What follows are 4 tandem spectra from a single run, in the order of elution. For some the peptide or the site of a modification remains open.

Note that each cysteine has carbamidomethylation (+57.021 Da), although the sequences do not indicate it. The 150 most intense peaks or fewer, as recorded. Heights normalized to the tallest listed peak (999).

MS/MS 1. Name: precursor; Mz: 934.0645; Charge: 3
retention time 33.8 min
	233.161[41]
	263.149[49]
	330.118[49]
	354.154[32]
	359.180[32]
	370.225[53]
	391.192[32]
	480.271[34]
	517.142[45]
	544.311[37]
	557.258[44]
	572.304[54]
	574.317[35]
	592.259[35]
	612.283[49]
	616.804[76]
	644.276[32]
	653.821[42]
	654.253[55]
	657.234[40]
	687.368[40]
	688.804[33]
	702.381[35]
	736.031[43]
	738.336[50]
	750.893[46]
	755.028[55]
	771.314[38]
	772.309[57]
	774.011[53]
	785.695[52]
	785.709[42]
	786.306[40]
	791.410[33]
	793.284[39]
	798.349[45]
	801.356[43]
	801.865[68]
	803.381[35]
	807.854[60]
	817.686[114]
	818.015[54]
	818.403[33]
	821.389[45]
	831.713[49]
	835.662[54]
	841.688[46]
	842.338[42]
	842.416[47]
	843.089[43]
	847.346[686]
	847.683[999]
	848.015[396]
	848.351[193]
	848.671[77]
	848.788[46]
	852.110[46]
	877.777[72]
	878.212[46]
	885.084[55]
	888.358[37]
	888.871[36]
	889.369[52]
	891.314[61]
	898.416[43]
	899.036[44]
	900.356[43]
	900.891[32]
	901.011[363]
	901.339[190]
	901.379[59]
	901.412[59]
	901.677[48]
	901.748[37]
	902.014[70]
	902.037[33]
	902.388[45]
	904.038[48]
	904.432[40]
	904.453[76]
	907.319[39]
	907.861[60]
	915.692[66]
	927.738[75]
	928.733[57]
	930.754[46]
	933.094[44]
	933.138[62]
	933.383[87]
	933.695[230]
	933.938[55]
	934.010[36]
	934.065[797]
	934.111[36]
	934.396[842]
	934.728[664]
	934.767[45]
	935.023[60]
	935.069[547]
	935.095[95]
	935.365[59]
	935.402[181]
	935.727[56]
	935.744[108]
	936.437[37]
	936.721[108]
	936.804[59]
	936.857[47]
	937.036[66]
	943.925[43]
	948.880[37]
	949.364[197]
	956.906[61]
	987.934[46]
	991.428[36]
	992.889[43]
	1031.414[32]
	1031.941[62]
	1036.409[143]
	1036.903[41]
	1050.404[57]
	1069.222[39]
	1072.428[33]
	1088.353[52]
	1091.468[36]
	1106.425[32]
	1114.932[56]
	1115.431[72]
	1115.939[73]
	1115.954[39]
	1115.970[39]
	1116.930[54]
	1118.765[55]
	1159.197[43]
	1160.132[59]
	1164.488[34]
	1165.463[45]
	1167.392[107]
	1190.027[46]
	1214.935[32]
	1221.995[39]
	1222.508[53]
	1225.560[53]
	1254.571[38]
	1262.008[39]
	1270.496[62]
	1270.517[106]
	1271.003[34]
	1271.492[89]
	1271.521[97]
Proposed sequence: FLPDVSASSPEEPHSDSEGAGS[+79.9663]GARPH - less likely, 35%; alternatively FLPDVSASSPEEPHS[+79.9663]DSEGAGSGARPH - less likely, 15%; alternatively FLPDVSASSPEEPHSDS[+79.9663]EGAGSGARPH - less likely, 5%; alternatively none of these - about even, 45%
Peaks accounted for for the first candidate: 847.683 -> y25^3+i, 934.396 -> parent^3+i, 934.065 -> parent^3, 847.346 -> y25^3, 934.728 -> parent^3+2i, 935.069 -> parent^3+3i, 848.015 -> y25^3+2i, 848.351 -> y25^3+3i, 1270.517 -> y25^2, 1115.939 -> y22^2+2i, 1115.431 -> y22^2+i, 901.412 -> parent-98^3, 1114.932 -> y22^2, 654.253 -> y13^2, 572.304 -> b5, 1225.560 -> b25-98^2, 889.369 -> y9, 738.336 -> b14-18^2, 900.356 -> y17^2, 233.161 -> a2, 904.432 -> b9, 1221.995 -> y24^2, 1262.008 -> y25-17^2, 771.314 -> y15^2, 544.311 -> a5, 901.748 -> parent-98^3+i, 948.880 -> y18^2, 1164.488 -> y23^2, 480.271 -> y4, 1106.425 -> y22-17^2

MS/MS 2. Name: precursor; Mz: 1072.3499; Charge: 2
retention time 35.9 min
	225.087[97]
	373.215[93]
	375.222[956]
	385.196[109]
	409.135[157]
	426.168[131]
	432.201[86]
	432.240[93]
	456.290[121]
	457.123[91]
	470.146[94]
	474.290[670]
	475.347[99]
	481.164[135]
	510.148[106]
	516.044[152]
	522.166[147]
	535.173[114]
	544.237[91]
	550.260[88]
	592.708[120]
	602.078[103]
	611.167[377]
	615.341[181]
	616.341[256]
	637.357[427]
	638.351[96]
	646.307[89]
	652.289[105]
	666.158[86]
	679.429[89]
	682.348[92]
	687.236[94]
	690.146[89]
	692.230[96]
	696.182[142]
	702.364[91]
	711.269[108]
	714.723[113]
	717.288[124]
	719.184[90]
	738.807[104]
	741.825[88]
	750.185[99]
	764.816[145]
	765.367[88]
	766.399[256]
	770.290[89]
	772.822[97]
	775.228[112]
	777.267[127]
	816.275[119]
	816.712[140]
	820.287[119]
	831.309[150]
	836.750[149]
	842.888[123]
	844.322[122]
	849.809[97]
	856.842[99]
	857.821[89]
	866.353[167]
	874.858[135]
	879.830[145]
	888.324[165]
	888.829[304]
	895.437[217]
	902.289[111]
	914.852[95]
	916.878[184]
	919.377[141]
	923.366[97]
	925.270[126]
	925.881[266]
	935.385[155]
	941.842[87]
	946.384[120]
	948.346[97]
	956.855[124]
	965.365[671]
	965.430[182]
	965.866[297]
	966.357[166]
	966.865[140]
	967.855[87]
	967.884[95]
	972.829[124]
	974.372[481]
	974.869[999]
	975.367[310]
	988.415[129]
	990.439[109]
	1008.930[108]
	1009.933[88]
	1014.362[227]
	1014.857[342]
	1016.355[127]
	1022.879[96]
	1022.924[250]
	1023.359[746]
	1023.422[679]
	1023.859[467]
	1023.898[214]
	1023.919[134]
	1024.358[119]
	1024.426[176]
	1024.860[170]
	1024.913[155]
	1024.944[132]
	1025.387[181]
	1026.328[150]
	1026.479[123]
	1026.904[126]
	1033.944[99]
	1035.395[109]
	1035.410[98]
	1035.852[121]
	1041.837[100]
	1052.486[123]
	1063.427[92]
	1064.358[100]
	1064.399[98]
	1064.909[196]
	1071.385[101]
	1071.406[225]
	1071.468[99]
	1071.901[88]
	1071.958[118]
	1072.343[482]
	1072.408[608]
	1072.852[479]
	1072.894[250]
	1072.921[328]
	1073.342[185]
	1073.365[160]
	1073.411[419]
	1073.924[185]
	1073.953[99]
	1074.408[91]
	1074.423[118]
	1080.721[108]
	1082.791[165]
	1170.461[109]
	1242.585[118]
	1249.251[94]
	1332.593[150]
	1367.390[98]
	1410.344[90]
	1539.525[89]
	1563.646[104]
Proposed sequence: TADS[+79.9663]S[+79.9663]SS[+79.9663]EDEEEYVVEK - less likely, 15%; alternatively T[+79.9663]ADSS[+79.9663]SS[+79.9663]EDEEEYVVEK - less likely, 10%; alternatively TADSS[+79.9663]S[+79.9663]S[+79.9663]EDEEEYVVEK - less likely, 10%; alternatively TADS[+79.9663]SS[+79.9663]S[+79.9663]EDEEEYVVEK - less likely, 10%; alternatively none of these - about even, 55%
Peaks accounted for for the first candidate: 375.222 -> y3, 1023.359 -> parent-98^2, 474.290 -> y4, 1072.343 -> parent^2, 1072.852 -> parent^2+i, 1023.859 -> parent-98^2+i, 637.357 -> y5, 611.167 -> b6-98, 766.399 -> y6, 895.437 -> y7, 1024.860 -> parent-98^2+3i, 972.829 -> y16-98^2, 1024.358 -> parent-98^2+2i, 1249.251 -> b10

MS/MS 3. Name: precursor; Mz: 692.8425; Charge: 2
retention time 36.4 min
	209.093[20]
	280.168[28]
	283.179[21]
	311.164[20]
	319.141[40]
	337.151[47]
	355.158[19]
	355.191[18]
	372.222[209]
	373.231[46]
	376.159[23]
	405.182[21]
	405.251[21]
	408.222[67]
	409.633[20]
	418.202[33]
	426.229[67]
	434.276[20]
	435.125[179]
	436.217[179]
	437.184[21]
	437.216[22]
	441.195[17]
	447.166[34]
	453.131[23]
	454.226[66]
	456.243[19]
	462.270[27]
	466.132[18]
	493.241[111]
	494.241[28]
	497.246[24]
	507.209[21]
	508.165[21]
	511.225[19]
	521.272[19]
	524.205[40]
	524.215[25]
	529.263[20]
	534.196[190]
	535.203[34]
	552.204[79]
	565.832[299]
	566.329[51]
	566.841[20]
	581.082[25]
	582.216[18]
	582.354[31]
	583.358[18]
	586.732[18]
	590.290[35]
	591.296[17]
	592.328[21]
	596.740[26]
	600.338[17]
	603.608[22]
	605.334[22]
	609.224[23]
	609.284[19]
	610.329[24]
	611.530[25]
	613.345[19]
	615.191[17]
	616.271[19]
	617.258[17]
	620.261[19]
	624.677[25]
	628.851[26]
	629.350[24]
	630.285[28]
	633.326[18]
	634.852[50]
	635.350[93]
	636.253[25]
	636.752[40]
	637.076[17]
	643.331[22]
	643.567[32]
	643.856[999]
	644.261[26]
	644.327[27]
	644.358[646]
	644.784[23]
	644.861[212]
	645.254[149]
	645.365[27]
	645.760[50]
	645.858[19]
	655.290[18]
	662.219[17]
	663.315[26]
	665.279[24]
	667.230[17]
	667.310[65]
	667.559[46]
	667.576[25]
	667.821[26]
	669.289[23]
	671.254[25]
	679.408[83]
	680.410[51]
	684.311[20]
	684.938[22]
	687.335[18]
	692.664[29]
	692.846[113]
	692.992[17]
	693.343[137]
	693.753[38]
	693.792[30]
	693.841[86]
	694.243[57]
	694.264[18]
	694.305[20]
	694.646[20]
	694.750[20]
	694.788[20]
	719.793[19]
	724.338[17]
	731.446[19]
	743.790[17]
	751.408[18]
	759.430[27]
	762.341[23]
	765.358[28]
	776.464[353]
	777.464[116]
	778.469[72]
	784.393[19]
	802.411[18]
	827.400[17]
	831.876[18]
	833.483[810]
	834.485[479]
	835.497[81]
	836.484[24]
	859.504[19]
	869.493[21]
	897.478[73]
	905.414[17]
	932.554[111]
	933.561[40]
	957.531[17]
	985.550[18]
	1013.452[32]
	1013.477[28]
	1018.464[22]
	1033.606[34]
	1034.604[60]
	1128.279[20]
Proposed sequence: SS[+79.9663]PTVGPPPLPQK - more likely than not, 80%; alternatively S[+79.9663]SPTVGPPPLPQK - less likely, 20%
Protein: Liprin-beta-2 (PPFIBP2, Q8ND30)
Peaks accounted for for the first candidate: 643.856 -> parent-98^2, 833.483 -> y8, 644.358 -> parent-98^2+i, 834.485 -> y8+i, 776.464 -> y7, 565.832 -> y11^2, 644.861 -> parent-98^2+2i, 372.222 -> y3, 534.196 -> b5-18, 435.125 -> b4-18, 693.343 -> parent^2+i, 777.464 -> y7+i, 692.846 -> parent^2, 932.554 -> y9, 693.841 -> parent^2+2i, 679.408 -> y6, 552.204 -> b5, 778.469 -> y7+2i, 454.226 -> b5-98, 680.410 -> y6+i, 566.329 -> y11^2+i, 933.561 -> y9+i, 535.203 -> b5-18+i, 1033.606 -> y10, 582.354 -> y5, 1013.477 -> b10, 759.430 -> y7-17, 645.365 -> parent-98^2+3i, 453.131 -> b4, 609.224 -> b6, 355.158 -> b4-98, 583.358 -> y5+i, 802.411 -> b9-98, 355.191 -> y3-17, 600.338 -> y12-98^2

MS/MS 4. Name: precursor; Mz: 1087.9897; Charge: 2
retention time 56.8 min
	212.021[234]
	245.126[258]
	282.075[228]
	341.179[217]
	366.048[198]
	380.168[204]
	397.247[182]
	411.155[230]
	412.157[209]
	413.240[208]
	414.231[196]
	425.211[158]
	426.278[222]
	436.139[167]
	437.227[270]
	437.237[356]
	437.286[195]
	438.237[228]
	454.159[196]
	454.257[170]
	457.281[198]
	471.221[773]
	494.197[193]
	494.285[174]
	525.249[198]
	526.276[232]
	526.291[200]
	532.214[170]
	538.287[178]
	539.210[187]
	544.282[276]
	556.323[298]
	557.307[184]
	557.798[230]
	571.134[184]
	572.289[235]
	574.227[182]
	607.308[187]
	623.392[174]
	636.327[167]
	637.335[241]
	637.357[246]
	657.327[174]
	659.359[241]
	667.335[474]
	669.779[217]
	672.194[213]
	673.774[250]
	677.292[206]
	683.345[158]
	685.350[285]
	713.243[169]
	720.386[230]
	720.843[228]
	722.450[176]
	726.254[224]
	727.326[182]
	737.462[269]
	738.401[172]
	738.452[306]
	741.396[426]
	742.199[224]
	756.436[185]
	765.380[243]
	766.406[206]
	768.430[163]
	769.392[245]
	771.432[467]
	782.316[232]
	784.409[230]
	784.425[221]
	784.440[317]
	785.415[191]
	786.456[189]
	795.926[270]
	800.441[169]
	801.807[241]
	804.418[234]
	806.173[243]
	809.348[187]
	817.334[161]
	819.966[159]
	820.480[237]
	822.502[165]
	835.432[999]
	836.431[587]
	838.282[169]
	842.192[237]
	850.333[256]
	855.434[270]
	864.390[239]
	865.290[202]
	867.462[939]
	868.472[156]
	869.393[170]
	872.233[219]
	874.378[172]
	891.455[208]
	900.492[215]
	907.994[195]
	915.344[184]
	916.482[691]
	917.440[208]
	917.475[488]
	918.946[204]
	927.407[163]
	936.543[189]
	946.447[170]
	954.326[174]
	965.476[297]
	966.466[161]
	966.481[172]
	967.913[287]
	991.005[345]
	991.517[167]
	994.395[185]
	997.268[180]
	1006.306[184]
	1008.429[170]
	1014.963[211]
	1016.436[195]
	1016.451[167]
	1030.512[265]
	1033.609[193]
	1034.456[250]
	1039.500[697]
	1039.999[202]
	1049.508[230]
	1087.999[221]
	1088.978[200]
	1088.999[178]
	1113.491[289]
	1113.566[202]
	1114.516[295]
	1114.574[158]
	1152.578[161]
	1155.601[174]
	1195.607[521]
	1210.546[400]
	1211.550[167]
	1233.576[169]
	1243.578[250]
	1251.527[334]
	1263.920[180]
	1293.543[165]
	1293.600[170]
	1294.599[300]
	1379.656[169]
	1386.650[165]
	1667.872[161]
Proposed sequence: FPPEITVT[+79.9663]PPT[+79.9663]PTLLS[+79.9663]PK - highly likely, 85%; alternatively FPPEIT[+79.9663]VTPPT[+79.9663]PTLLS[+79.9663]PK - less likely, 10%
PTMs: phosphorylation on T8, phosphorylation on T11 and phosphorylation on S16; Molecular formula: C92H150N19O35P3; Mass error: -4.9 ppm; Intensity explained: 22%; Protein: Calcineurin-binding protein cabin-1 (CABIN1, Q9Y6J0)
Peaks accounted for for the first candidate: 835.432 -> y7, 867.462 -> b8-98, 471.221 -> b4, 836.431 -> y7+i, 667.335 -> b6-18, 1210.546 -> y10, 437.237 -> PPEI internal, 965.476 -> y17-98^2, 1113.491 -> y9, 685.350 -> b6, 737.462 -> y7-98, 245.126 -> b2, 637.357 -> PPEITV internal, 637.335 -> y5, 411.155 -> y3, 784.425 -> b7, 766.406 -> b7-18, 1016.436 -> y8, 574.227 -> PPT[+79.9663]PT internal, 538.287 -> PPEIT internal, 1293.600 -> y11-98, 1211.550 -> y10+i, 868.472 -> b8-98+i

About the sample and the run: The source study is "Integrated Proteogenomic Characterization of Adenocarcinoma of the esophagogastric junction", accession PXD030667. The sample was prepared from Homo sapiens. The protease here was trypsin. Note that the instrument was autoflex.